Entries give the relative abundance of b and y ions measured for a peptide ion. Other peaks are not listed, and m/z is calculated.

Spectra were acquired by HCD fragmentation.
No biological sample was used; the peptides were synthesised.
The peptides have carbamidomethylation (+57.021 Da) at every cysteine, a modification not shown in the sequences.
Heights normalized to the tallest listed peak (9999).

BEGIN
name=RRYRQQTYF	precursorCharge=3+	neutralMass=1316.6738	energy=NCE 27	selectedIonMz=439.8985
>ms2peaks
MZ=166.086, intensity=9999, id=y1
MZ=329.150, intensity=2347, id=y2
MZ=380.720, intensity=1323, id=b5++
MZ=444.749, intensity=1020, id=b6++
MZ=495.273, intensity=1328, id=b7++
MZ=576.805, intensity=4555, id=b8++
END

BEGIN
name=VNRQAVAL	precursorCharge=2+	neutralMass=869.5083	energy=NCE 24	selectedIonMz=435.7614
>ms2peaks
MZ=132.102, intensity=2878, id=y1
MZ=203.139, intensity=6166, id=y2
MZ=214.119, intensity=141, id=b2
MZ=285.161, intensity=1120, id=b5++
MZ=302.207, intensity=172, id=y3
MZ=334.696, intensity=1368, id=b6++
MZ=370.214, intensity=1173, id=b7++
MZ=370.220, intensity=1173, id=b3
MZ=498.278, intensity=250, id=b4
MZ=569.315, intensity=2766, id=b5
MZ=657.404, intensity=399, id=y6
MZ=668.384, intensity=9999, id=b6
MZ=739.421, intensity=5014, id=b7
MZ=771.447, intensity=544, id=y7
END

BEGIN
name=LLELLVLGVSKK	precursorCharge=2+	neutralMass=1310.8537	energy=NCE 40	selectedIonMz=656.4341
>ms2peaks
MZ=147.113, intensity=1351, id=y1
MZ=227.175, intensity=9999, id=b2
MZ=275.208, intensity=125, id=y2
MZ=356.218, intensity=980, id=b3
MZ=362.240, intensity=317, id=y3
MZ=469.302, intensity=282, id=b4
MZ=518.330, intensity=398, id=y5
MZ=631.414, intensity=411, id=y6
MZ=730.482, intensity=354, id=y7
MZ=843.566, intensity=373, id=y8
MZ=956.650, intensity=158, id=y9
MZ=1085.693, intensity=240, id=y10
END

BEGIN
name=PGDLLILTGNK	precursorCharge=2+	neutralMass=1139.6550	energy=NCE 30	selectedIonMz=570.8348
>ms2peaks
MZ=147.113, intensity=2837, id=y1
MZ=155.081, intensity=3117, id=b2
MZ=261.156, intensity=1162, id=y2
MZ=270.108, intensity=9999, id=b3
MZ=318.177, intensity=2815, id=y3
MZ=383.193, intensity=7231, id=b4
MZ=419.225, intensity=5156, id=y4
MZ=496.277, intensity=5800, id=b5
MZ=522.308, intensity=607, id=y10++
MZ=532.309, intensity=7948, id=y5
MZ=609.361, intensity=2981, id=b6
MZ=645.393, intensity=8998, id=y6
MZ=722.445, intensity=1229, id=b7
MZ=758.477, intensity=7118, id=y7
MZ=871.561, intensity=2541, id=y8
MZ=986.588, intensity=3178, id=y9
MZ=1043.609, intensity=5727, id=y10
END

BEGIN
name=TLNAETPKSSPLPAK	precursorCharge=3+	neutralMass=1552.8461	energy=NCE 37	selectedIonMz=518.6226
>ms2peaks
MZ=147.113, intensity=2705, id=y1
MZ=215.139, intensity=2561, id=b2
MZ=218.150, intensity=1722, id=y2
MZ=263.173, intensity=87, id=y5++
MZ=315.203, intensity=9999, id=y3
MZ=329.182, intensity=300, id=b3
MZ=400.219, intensity=536, id=b4
MZ=414.253, intensity=355, id=y8++
MZ=428.287, intensity=273, id=y4
MZ=462.779, intensity=1452, id=y9++
MZ=513.303, intensity=1286, id=y10++
MZ=525.340, intensity=1345, id=y5
MZ=529.262, intensity=75, id=b5
MZ=577.824, intensity=299, id=y11++
MZ=612.372, intensity=684, id=y6
MZ=613.343, intensity=1059, id=y12++
MZ=630.309, intensity=67, id=b6
MZ=670.364, intensity=2053, id=y13++
MZ=699.404, intensity=1745, id=y7
MZ=726.906, intensity=243, id=y14++
MZ=827.499, intensity=565, id=y8
MZ=924.551, intensity=4199, id=y9
MZ=1029.521, intensity=37, id=b10
MZ=1154.642, intensity=591, id=y11
MZ=1225.679, intensity=128, id=y12
END